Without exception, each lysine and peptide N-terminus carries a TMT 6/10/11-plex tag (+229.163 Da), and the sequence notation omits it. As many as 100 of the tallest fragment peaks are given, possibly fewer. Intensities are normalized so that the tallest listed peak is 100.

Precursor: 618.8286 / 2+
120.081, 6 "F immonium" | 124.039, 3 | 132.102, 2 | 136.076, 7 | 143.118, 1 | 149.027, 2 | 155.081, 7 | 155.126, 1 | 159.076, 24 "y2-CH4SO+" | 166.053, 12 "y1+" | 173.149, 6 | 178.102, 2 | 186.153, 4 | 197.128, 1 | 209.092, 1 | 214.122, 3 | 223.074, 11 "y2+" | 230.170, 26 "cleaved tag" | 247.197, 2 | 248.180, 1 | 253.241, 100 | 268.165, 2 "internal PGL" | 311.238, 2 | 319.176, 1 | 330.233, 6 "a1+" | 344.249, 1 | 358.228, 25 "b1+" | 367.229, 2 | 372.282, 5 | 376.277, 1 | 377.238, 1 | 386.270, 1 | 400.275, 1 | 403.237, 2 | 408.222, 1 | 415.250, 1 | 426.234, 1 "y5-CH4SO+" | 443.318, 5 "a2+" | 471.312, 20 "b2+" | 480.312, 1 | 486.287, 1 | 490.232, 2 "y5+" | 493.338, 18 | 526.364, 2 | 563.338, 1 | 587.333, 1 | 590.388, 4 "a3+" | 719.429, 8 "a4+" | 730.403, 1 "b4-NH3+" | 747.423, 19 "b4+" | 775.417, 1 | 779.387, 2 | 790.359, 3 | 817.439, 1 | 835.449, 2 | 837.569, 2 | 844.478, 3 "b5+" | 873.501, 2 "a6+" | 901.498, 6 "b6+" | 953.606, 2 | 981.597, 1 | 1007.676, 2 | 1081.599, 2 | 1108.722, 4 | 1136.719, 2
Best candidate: QIFEPGLGM(+15.99) [99%]
Modified residues: oxidation on M9
Calculated monoisotopic mass: 1235.6423 Da
Precursor mass error: +0.3 ppm
Explained intensity: 47%
From protein: Calponin-1 (CNN1, P51911)
Position in protein: 227-235
Measured neutral mass: 1235.643 Da
Peptide ends: one end was not made by the enzyme
Residues the ladder does not order: F3-E4

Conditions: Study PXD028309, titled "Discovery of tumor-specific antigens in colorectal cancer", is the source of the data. Source species: Homo sapiens. The study searches for MHC class I-presented tumor-specific antigens in colorectal cancer using a proteogenomic approach with personalized RNA-seq databases. Immunopeptidomes were profiled from colorectal cancer cell lines (four TMT-multiplexed technical replicates per line) and from patient tumors with matched normal adjacent tissue multiplexed in one run per patient. Conditions of this sample: material: colon tissue (tumor and matched normal adjacent tissue); clinical group: colorectal cancer patient; extract: MHC class I immunoprecipitation (W6/32); tmt channels: normal adjacent tissue (126) and tumor (127N). Protease used: trypsin. The instrument was Orbitrap Exploris 480.